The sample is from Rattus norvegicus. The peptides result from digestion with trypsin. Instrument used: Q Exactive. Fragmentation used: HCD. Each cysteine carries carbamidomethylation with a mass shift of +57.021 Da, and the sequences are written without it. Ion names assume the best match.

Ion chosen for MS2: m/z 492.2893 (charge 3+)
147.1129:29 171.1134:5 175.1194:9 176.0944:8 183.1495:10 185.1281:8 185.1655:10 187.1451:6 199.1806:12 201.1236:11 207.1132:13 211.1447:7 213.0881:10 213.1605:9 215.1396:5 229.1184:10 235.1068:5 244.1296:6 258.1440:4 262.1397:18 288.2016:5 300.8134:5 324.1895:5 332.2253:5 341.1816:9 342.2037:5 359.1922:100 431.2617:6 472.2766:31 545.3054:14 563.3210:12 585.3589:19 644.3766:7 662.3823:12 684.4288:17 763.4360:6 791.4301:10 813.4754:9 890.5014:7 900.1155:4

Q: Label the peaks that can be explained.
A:
147.1129	y1
262.1397	y2
359.1922	y3
472.2766	y4
585.3589	y5
684.4288	y6
813.4754	y7
563.3210	b5
662.3823	b6
791.4301	b7
890.5014	b8
244.1296	y2-H2O
341.1816	y3-H2O
211.1447	b2-NH3
545.3054	b5-H2O
644.3766	b6-H2O
763.4360	a7
185.1655	int(VL-CO)
201.1236	int(TV)
207.1132	int(SF-CO)
213.0881	int(PD)
213.1605	int(VL)
229.1184	int(VE)
235.1068	int(SF)
324.1895	int(EVL-H2O)
342.2037	int(EVL)

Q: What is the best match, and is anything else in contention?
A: KVSFTVEVLLPDK
Chance of being right: 0.99
Could also be: n/a

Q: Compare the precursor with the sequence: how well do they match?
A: By calculation the m/z is 492.2887, which means an error of +1.2 ppm.

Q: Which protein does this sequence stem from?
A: SEC14-like protein 2 (Sec14l2, Q99MS0), residues 376 to 388.

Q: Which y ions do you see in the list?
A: y1, y2, y3, y4, y5, y6 and y7.